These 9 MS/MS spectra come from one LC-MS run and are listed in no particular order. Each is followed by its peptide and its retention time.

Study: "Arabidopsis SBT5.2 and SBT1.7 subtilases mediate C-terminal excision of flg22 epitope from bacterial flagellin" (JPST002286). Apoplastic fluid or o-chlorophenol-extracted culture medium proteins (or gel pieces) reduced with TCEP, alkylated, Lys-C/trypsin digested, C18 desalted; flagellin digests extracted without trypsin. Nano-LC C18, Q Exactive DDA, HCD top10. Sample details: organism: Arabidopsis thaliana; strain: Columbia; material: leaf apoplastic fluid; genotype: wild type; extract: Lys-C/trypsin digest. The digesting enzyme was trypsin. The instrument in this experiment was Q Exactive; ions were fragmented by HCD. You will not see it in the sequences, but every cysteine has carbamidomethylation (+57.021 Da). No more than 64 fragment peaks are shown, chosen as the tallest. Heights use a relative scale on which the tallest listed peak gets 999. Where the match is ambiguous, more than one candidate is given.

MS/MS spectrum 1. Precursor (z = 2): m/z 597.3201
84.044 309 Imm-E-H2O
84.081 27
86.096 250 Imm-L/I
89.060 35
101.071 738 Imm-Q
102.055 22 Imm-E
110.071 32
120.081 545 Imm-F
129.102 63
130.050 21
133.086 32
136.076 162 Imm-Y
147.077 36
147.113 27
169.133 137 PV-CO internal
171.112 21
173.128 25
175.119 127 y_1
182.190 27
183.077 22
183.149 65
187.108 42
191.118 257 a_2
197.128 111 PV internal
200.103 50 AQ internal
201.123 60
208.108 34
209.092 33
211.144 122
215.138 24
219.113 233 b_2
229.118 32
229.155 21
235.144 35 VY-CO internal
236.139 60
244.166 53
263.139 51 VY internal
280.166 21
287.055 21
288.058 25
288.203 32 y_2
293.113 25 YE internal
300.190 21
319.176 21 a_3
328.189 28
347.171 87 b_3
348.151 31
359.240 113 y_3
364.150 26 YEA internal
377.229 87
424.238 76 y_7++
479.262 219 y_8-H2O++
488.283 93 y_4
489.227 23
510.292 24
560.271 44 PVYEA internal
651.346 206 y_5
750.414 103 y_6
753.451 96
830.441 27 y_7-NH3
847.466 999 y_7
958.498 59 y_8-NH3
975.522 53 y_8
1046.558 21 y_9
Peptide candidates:
1. FAQPVYEAIR (0.99)
tR = 38.7 min

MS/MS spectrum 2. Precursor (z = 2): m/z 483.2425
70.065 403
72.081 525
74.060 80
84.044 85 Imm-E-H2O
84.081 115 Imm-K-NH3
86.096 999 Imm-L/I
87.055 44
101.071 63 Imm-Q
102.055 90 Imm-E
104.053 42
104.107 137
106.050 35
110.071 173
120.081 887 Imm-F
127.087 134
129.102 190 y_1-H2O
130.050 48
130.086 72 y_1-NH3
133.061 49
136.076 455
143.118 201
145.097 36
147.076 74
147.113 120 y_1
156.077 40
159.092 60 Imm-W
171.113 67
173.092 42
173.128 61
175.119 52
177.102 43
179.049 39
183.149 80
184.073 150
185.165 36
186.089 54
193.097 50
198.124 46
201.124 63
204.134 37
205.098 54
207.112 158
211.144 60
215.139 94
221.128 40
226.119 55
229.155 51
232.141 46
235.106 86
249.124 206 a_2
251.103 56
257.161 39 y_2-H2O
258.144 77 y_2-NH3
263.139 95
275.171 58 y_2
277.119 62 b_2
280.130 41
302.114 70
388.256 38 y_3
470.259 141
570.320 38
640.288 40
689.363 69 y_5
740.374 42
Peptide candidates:
1. FEDWIQK (0.95)
tR = 42.2 min

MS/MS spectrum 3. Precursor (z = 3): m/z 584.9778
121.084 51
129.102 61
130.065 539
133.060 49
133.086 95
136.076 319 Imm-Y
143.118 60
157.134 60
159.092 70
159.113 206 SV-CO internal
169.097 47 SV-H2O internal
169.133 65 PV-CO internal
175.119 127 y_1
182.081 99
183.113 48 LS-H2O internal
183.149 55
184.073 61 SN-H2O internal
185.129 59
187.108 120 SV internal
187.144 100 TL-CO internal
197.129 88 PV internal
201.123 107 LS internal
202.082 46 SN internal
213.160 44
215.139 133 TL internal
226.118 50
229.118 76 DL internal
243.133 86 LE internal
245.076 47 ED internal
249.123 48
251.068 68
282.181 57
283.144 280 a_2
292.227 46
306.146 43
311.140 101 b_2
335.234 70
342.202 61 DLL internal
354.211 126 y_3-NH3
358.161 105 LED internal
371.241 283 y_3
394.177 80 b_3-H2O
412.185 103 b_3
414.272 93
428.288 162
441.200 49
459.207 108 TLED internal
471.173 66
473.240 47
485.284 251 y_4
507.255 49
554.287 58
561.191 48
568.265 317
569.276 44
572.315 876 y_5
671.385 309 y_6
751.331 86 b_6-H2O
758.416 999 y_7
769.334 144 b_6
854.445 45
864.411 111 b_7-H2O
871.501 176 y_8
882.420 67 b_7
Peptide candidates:
1. FYTLEDLLSVSNPVR (0.99)
tR = 85.4 min

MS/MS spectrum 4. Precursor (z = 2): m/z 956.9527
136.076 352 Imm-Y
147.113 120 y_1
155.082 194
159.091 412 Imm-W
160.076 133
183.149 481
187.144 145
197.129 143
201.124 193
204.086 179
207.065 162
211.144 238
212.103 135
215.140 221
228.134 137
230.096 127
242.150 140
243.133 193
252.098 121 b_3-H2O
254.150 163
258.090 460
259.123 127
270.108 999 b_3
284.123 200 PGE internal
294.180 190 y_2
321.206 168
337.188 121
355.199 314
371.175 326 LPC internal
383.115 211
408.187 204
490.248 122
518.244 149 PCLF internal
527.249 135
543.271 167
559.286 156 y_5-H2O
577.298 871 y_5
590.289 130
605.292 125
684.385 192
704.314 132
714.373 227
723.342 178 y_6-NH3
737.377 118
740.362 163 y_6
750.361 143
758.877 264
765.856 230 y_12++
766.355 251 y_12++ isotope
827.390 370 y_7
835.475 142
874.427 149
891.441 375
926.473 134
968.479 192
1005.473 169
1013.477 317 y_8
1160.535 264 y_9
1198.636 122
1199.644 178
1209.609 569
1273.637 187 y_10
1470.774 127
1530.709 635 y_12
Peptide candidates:
1. DGPLPCLFWSYPGEFK (0.99)
tR = 84.1 min

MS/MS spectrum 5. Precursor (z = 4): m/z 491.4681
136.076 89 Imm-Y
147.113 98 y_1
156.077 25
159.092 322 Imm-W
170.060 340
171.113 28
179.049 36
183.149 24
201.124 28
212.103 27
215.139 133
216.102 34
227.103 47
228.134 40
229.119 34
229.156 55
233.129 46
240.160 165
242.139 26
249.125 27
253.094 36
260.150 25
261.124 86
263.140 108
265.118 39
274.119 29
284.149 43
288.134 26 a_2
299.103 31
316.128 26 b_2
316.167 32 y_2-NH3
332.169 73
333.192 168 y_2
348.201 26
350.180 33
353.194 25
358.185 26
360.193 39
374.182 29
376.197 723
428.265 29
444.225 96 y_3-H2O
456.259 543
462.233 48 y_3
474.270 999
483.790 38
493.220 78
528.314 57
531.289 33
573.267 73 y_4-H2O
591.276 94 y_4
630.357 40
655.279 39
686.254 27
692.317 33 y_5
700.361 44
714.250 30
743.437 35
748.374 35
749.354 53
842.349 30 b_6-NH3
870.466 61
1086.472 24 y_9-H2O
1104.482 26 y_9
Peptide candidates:
1. WEYDHKPEEGTEEWK (0.99)
tR = 34.5 min

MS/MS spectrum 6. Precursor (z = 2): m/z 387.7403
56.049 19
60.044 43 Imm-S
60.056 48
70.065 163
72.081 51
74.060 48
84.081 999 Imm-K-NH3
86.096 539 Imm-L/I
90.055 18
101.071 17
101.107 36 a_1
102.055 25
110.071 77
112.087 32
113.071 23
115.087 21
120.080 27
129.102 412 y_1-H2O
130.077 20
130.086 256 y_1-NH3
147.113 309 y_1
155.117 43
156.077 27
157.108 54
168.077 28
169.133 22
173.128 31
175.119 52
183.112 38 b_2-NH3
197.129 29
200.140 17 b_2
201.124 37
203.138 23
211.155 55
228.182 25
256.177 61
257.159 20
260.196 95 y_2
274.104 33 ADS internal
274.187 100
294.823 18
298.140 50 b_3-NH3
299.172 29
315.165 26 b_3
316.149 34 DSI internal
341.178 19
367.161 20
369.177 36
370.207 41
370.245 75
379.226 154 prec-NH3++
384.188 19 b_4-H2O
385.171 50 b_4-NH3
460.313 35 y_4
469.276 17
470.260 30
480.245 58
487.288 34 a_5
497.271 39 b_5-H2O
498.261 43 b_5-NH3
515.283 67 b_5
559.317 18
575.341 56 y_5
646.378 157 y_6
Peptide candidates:
1. KADSIIK (0.98)
tR = 11.2 min

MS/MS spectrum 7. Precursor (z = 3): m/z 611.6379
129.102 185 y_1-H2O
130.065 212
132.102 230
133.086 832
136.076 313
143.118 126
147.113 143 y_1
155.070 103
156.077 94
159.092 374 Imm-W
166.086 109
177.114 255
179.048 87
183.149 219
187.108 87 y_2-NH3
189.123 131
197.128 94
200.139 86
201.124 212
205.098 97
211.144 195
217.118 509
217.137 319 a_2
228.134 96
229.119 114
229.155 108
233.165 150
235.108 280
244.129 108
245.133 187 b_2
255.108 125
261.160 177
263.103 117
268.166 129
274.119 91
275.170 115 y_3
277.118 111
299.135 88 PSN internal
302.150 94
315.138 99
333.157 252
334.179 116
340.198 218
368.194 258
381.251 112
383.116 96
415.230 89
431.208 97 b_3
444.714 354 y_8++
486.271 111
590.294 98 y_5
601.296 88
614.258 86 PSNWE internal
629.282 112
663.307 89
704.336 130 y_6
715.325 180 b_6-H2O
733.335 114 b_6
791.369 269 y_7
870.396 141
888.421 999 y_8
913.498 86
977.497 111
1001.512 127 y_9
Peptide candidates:
1. MIWSQSVLPSNWEAGK (0.99)
tR = 64.7 min

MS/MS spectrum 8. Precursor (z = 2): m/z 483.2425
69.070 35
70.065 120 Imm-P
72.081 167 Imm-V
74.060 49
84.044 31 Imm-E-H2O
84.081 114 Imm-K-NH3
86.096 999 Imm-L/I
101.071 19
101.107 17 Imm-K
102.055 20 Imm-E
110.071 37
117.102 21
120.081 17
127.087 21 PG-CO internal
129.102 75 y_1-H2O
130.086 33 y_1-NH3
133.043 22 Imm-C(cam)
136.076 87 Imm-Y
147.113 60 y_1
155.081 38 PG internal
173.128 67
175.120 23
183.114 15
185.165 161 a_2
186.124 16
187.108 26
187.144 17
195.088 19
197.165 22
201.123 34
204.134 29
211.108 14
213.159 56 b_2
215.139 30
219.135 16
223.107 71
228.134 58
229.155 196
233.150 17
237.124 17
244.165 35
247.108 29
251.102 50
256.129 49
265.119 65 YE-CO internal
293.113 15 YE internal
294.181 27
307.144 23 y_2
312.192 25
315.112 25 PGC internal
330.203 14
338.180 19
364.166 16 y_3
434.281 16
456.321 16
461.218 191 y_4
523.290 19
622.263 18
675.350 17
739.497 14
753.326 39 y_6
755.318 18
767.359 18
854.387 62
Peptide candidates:
1. IVYEPGCK (0.98)
tR = 16.8 min

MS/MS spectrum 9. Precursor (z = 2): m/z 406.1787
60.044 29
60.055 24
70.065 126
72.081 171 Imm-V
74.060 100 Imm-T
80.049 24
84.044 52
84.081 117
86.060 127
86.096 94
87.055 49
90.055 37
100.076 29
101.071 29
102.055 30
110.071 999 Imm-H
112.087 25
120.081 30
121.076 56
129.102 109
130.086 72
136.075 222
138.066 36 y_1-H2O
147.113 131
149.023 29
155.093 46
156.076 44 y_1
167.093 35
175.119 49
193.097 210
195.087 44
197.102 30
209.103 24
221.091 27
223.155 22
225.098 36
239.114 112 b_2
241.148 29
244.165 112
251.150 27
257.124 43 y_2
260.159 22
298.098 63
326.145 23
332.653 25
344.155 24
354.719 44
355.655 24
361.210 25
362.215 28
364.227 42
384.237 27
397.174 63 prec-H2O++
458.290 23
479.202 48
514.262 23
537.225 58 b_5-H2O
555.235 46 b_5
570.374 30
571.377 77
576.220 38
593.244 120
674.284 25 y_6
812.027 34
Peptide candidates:
1. HTGCVTH (0.90)
tR = 8.9 min